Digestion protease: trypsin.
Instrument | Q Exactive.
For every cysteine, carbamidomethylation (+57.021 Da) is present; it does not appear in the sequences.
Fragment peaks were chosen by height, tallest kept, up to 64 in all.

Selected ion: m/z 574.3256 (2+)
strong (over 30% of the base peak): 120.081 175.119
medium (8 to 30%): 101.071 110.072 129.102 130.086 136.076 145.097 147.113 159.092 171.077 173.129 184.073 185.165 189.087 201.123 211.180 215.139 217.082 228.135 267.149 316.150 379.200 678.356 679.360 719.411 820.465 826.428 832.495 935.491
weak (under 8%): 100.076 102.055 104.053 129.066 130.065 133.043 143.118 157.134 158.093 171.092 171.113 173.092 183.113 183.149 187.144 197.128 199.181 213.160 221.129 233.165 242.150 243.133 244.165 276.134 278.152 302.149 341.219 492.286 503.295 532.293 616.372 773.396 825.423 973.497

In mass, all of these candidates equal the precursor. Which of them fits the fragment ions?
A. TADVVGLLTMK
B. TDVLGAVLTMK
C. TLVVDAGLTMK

Selected: B, TDVLGAVLTMK. Match counts for b and y ions: 5 for A, 8 for B and 5 for C.

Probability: 0.99
Peaks accounted for:
147.113 → y1
278.152 → y2
379.200 → y3
492.286 → y4
719.411 → y7
832.495 → y8
217.082 → b2
316.150 → b3
129.102 → y1-H2O
130.086 → y1-NH3
189.087 → a2
104.053 → imm. M